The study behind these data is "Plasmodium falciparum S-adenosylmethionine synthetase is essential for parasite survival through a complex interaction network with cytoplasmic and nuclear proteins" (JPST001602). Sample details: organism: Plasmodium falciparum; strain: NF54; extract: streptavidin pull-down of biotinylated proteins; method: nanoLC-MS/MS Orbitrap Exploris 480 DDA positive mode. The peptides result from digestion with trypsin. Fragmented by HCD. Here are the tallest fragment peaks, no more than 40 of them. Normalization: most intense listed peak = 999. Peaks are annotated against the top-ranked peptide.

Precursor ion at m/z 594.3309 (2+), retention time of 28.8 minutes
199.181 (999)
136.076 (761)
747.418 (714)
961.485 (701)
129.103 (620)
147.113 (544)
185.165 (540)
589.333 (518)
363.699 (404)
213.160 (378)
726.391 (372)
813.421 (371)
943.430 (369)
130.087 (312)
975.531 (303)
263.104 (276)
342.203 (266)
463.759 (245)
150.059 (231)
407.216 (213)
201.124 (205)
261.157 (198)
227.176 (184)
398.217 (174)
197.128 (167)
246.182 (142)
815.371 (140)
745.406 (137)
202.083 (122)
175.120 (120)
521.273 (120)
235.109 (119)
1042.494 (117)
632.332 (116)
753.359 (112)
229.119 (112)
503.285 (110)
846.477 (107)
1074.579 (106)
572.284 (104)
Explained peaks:
- y1-H2O, 129.103
- y1-NH3, 130.087
- y1, 147.113
- a2, 199.181
- b2, 227.176
- y2, 261.157
- y4, 503.285
- y5, 632.332
- y6, 745.406
- y8, 961.485
- y9, 1074.579
Candidates:
* LISELEELNK | very high, 99%
Chemical formula: C52H90N12O19; Theoretical neutral mass: 1186.6445 Da; Intensity explained: 34%